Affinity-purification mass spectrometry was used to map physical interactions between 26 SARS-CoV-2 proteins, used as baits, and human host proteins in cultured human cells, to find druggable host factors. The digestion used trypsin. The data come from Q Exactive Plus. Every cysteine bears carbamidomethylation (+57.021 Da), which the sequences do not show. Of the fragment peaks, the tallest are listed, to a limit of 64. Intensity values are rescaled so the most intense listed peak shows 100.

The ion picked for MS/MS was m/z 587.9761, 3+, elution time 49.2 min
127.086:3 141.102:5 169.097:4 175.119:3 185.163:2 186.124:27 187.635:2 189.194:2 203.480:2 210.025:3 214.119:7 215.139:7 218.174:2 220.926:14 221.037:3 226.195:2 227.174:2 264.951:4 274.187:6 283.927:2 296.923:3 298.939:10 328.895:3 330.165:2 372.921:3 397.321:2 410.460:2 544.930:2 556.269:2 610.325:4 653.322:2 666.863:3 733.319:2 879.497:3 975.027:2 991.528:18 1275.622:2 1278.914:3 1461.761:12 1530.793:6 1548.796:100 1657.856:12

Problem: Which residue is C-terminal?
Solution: Arginine, written R.

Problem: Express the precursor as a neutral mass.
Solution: It is 1760.906 Da, since (m/z − 1.00728) × 3 gives that value.

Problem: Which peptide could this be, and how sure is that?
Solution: NVSELLDVFERGEVR
Conf.: 99%

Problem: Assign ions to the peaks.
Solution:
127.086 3 ?
141.102 5 ?
169.097 4 ?
175.119 3 y1
185.163 2 ?
186.124 27 a2
187.635 2 ?
189.194 2 ?
203.480 2 ?
210.025 3 ?
214.119 7 b2
215.139 7 ?
218.174 2 ?
220.926 14 ?
221.037 3 ?
226.195 2 ?
227.174 2 LL internal
264.951 4 ?
274.187 6 y2
283.927 2 ?
296.923 3 ?
298.939 10 ?
328.895 3 ?
330.165 2 SEL internal
372.921 3 ?
397.321 2 ?
410.460 2 ?
544.930 2 ?
556.269 2 ?
610.325 4 y10 2+
653.322 2 ?
666.863 3 y11 2+
733.319 2 ?
879.497 3 ?
975.027 2 ?
991.528 18 y8
1275.622 2 ?
1278.914 3 ?
1461.761 12 y12
1530.793 6 y13-H2O
1548.796 100 y13
1657.856 12 ?

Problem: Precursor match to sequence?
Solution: The m/z calculates to 587.9758, so the error is +0.4 ppm.